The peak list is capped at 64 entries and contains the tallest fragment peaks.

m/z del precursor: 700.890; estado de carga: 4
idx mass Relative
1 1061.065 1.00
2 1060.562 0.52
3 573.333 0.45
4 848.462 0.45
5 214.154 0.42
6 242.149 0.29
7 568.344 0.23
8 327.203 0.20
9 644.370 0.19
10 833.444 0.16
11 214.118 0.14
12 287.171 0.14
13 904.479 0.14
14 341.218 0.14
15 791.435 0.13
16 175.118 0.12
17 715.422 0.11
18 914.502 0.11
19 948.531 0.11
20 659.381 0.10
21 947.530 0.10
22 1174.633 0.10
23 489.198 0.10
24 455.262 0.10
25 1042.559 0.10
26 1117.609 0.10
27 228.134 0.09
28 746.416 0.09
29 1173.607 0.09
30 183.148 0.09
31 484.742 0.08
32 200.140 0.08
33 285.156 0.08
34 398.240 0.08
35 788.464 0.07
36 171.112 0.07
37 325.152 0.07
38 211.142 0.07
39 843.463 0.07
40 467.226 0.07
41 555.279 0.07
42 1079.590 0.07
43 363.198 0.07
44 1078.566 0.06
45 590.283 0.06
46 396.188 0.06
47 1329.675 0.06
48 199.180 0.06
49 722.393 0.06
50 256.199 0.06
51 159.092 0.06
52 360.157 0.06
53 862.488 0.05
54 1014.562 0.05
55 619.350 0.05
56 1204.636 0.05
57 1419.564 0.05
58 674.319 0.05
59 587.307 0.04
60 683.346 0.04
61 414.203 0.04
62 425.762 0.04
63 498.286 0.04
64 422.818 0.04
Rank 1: (cam)-LAVNLIPFPRLHFFMVGFAPLTSR
Confidence: 90%
Modified residues: carbamidomethylation on the N-terminus; Formula: C135H206N34O29S; Monoisotopic mass: 2799.5411 Da; Stretches of unproven order: P7-F13, P20-L21, T22-S23
Interpreted peaks: 175.118: y1, 363.198: y3, 573.333: y5, 287.171: y5++, 644.370: y6, 791.435: y7, 848.462: y8, 947.530: y9, 1078.566: y10, 1060.562: y18++, 171.112: b1, 242.149: b2, 341.218: b3, 455.262: b4, 568.344: b5, 788.464: b13++, 214.154: a2, 183.148: int IP-CO, 200.140: int NL-CO, 211.142: int IP, 214.118: int VN, 228.134: int NL, 285.156: int AVN, 327.203: int VNL, 398.240: int AVNL, 948.531: y9 isotope, 1061.065: y18++ isotope

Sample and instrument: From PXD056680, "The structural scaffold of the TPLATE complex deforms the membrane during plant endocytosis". The analysed material came from Arabidopsis thaliana. The study determines the structure and flexibility of the plant TPLATE endocytic complex by integrative structural approaches including crosslinking mass spectrometry. Enzyme: trypsin.